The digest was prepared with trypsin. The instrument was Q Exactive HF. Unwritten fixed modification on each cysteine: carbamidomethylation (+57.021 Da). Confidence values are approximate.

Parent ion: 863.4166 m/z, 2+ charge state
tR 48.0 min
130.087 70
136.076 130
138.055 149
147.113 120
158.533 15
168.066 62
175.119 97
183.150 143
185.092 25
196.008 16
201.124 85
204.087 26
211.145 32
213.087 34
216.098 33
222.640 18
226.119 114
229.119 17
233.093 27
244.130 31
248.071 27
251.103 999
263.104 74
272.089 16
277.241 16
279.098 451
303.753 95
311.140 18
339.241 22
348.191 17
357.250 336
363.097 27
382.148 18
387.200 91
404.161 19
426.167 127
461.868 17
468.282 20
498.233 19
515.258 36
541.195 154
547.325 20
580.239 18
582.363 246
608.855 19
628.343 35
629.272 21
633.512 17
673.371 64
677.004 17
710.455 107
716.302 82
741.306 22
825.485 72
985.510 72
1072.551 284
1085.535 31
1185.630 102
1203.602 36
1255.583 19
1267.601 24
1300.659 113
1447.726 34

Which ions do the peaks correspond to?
{"y1": 147.11, "y3": 357.25, "y5": 582.36, "y6": 710.46, "y7": 825.49, "y8": 985.51, "y9": 1072.55, "y10": 1185.63, "y11": 1300.66, "y12": 1447.73, "b2": 279.10, "b3": 426.17, "b4": 541.20, "b6": 741.31, "y1-NH3": 130.09, "y3-H2O": 339.24, "y4-NH3": 468.28, "a2": 251.10, "internal PI-CO": 183.15, "internal IS": 201.12, "internal PI": 211.15, "internal PQ": 226.12, "internal DI": 229.12, "internal DK": 244.13, "internal SC": 248.07, "internal FD": 263.10, "internal YF": 311.14, "internal SCD": 363.10, "internal CDK": 404.16, "Y immonium": 136.08}

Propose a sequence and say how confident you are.
DYFDISCDKPQPIK
Assignment confidence: 99%
Likely co-fragmented peptide: NGGETSEM(ox)YLIQPDR (2+), giving y1 175.12, y3 387.20, y4 515.26, y5 628.34, y10 1267.60